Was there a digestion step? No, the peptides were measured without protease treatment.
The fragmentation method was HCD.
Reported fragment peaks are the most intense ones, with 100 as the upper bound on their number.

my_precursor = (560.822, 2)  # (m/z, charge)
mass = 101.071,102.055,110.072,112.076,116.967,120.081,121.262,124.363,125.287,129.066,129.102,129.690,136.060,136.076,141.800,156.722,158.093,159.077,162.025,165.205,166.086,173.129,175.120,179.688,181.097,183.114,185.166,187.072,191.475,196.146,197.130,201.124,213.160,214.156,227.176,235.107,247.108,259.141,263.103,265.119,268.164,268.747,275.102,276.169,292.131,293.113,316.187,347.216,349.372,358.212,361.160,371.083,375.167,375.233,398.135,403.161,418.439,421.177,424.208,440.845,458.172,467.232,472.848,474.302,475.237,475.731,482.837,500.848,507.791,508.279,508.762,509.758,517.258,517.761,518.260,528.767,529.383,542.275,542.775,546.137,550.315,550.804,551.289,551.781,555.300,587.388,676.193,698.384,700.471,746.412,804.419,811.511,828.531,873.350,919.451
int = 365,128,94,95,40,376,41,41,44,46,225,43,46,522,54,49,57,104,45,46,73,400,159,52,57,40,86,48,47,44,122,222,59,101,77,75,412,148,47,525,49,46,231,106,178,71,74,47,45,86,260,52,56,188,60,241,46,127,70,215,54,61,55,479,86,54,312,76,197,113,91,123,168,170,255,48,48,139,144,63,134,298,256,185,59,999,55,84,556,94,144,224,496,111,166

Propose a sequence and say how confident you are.
EYQILVVTR
Confidence: almost certain, 99%
Competing matches: none close

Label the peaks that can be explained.
101.071 → imm. Q
102.055 → a1
136.076 → imm. Y
158.093 → y1-NH3
175.120 → y1
259.141 → y2-NH3
265.119 → a2
275.102 → b2-H2O
276.169 → y2
293.113 → b2
358.212 → y3-NH3
375.233 → y3
403.161 → b3-H2O
421.177 → b3
474.302 → y4
587.388 → y5
700.471 → y6
746.412 → b6
811.511 → y7-NH3
828.531 → y7

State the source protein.
HCLS1-binding protein 3 (HS1BP3, Q53T59), residues 40 to 48.

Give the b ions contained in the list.
b2, b3 and b6.

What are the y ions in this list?
y1, y2, y3, y4, y5, y6 and y7.

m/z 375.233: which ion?
The annotation at m/z 375.233 is y3, which stands for the last 3 residues (VTR), charge 1+.